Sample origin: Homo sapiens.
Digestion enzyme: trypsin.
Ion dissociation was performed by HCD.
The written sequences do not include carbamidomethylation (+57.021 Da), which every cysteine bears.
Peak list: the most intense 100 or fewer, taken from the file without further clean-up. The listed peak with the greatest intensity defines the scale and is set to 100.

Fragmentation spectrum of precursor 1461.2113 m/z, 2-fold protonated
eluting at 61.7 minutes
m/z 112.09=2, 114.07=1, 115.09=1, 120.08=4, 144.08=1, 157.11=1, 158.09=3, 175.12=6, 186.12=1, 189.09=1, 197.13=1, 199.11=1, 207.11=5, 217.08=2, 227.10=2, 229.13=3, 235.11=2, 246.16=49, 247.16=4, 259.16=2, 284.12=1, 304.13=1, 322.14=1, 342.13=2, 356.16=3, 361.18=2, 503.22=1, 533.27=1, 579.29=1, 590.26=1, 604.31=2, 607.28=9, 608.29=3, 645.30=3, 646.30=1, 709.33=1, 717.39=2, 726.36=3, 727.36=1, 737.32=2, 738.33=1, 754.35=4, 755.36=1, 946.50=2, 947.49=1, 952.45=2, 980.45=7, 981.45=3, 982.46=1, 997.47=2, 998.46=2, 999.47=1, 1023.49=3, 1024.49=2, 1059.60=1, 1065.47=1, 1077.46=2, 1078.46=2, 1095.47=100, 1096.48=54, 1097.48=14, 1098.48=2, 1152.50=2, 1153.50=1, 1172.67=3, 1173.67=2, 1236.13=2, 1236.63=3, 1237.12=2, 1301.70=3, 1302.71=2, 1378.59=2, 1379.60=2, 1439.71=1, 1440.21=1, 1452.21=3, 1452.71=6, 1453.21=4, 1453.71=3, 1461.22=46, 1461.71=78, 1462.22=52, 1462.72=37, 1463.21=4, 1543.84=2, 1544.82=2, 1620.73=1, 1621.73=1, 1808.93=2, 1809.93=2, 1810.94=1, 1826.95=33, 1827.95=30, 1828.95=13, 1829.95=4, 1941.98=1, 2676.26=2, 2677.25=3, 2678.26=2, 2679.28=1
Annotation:
175.12: y1
246.16: y2
361.18: y3
533.27: y5
604.31: y6
717.39: y7
946.50: y9
1059.60: y10
1172.67: y11
1301.70: y12
1543.84: y14
1826.95: y17
1941.98: y18
1236.13: y22(2+)
235.11: b2
322.14: b3
607.28: b5
754.35: b6
980.45: b8
1095.47: b9
1152.50: b10
1378.59: b12
1620.73: b14
2676.26: b24
157.11: y1-18
158.09: y1-17
229.13: y2-17
1808.93: y17-18
304.13: b3-18
590.26: b5-17
737.32: b6-17
1077.46: b9-18
207.11: a2
579.29: a5
726.36: a6
952.45: a8
1452.21: precursor-18(2+)
1461.22: precursor(2+)
189.09: int SE-28
199.11: int PE-28
217.08: int SE
227.10: int PE
284.12: int GPE
342.13: int PED
112.09: imm(R-17)
120.08: imm(F)
247.16: y2 isotope
608.29: b5 isotope
727.36: a6 isotope
738.33: b6-17 isotope
755.36: b6 isotope
947.49: y9 isotope
981.45: b8 isotope
982.46: b8 2nd isotope
1078.46: b9-18 isotope
1096.48: b9 isotope
1097.48: b9 2nd isotope
1098.48: b9 3rd isotope
1153.50: b10 isotope
1173.67: y11 isotope
1236.63: y22(2+) isotope
1237.12: y22(2+) 2nd isotope
1302.71: y12 isotope
1379.60: b12 isotope
1452.71: precursor-18(2+) isotope
1453.21: precursor-18(2+) 2nd isotope
1453.71: precursor-18(2+) 3rd isotope
1461.71: precursor(2+) isotope
1462.22: precursor(2+) 2nd isotope
1462.72: precursor(2+) 3rd isotope
1621.73: b14 isotope
1809.93: y17-18 isotope
1810.94: y17-18 2nd isotope
1827.95: y17 isotope
1828.95: y17 2nd isotope
1829.95: y17 3rd isotope
2677.25: b24 isotope
2678.26: b24 2nd isotope
Possible sequences:
- SFSERFPEDGPELEEILTQLATADAR - 0.99
PTMs: none | Chemical formula: C127H197N33O46 | Theoretical neutral mass: 2920.4090 Da | Precursor error: -0.3 ppm | Explained intensity: 95% | Bonds covered: 19 of 25 | Residues the ladder does not order: S1-F2, P7-E8, P11-E12, L13-E14, T18-Q19, T22-A23